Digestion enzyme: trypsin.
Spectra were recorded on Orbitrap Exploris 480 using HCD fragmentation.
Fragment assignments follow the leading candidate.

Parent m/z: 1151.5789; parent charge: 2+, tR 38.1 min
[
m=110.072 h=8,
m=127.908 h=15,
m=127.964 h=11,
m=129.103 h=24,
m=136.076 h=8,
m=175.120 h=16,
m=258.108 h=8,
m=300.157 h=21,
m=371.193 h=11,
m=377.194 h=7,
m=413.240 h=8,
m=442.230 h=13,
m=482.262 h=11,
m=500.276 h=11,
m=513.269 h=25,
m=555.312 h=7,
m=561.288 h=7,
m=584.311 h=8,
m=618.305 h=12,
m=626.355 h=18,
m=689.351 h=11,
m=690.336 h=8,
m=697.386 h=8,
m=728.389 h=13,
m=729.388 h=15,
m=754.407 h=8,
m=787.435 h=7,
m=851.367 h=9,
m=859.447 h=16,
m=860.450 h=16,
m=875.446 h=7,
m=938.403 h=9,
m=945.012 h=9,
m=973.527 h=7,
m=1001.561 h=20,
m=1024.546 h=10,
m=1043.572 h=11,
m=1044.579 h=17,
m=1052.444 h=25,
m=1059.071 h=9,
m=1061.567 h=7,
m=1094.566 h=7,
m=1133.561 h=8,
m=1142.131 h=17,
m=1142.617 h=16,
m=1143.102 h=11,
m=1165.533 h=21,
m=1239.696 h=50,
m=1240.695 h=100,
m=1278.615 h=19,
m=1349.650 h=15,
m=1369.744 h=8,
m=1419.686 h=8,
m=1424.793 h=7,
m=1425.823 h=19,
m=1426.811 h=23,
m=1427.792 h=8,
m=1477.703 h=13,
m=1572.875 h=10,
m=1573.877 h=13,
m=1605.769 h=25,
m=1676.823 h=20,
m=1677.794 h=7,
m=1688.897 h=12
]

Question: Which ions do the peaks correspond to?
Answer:
mz,ion
175.120,y1
377.194,y3
851.367,y8
938.403,y9
1052.444,y10
1165.533,y11
1278.615,y12
1349.650,y13
1477.703,y14
1605.769,y16
1676.823,y17
258.108,b3
371.193,b4
442.230,b5
513.269,b6
626.355,b7
697.386,b8
754.407,b9
1024.546,b12

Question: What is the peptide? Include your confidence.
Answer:
* AADIAALAGAQALINSSGNTDMAR | 99%
Likely co-fragmented peptide: IADLSLDFGKPVALGIAGPGMTR, 2+, precursor 1150.14. Ions: b3 300.157, b4 413.240, b5 500.276, y6 618.305, b7 728.389, y9 859.447, y11 1043.572, y13 1239.696